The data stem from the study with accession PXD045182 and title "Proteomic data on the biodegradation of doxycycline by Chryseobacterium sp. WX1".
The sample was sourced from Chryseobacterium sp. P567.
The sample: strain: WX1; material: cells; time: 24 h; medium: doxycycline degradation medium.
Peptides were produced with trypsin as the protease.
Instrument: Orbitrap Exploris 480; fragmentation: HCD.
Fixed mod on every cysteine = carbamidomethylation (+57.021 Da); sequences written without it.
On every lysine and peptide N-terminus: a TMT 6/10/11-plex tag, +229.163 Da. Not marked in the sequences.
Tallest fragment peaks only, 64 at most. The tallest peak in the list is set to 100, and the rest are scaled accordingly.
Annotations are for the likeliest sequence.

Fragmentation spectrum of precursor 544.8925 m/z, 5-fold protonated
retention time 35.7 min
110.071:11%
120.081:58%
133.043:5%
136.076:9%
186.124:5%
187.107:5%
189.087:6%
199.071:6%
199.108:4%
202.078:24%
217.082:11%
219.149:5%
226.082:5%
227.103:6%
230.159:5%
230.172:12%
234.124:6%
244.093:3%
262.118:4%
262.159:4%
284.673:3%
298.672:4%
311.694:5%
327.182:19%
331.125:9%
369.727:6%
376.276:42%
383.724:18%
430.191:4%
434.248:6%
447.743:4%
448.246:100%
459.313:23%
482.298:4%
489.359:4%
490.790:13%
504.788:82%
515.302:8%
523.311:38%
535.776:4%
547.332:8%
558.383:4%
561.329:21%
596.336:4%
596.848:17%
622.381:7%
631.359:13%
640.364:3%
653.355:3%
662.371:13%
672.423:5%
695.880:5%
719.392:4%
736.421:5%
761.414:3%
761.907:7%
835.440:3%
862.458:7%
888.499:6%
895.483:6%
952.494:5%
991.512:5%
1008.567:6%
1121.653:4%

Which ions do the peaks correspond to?
110.071 (imm. H), 120.081 (imm. F), 187.107 (internal VS), 189.087 (internal SE-CO), 199.071 (internal SE-H2O), 217.082 (internal SE), 226.082 (internal EN-H2O), 230.159 (y2-CH4SO++), 230.172 (intact tag), 234.124 (internal NF-CO), 244.093 (internal EN), 262.118 (internal NF), 262.159 (y2++), 298.672 (b3++), 311.694 (y3++), 327.182 (b4++), 331.125 (internal SEN), 376.276 (y1+), 383.724 (b5++), 430.191 (internal VSEN), 448.246 (b6++), 459.313 (y2-CH4SO+), 504.788 (b7++), 523.311 (y2+), 558.383 (y3-CH4SO+), 561.329 (b8++), 596.336 (b3+), 596.848 (b9++), 622.381 (y3+), 631.359 (b10-H2O++), 640.364 (b10++), 653.355 (b4+), 672.423 (y4-CH4SO+), 695.880 (b11-H2O++), 719.392 (y4-NH3+), 736.421 (y4+), 761.907 (b12++), 835.440 (b13++), 888.499 (y6-CH4SO+), 895.483 (b6+), 952.494 (y6+), 1008.567 (b7+), 1121.653 (b8+)

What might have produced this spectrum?
QTHGLELIASENFVSENVM[Oxidation]K
Probability: 0.99
Close rivals: nothing close

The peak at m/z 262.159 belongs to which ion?
The ion y2++ gives the peak at m/z 262.159; it corresponds to the last 2 residues (MK), charge 2+.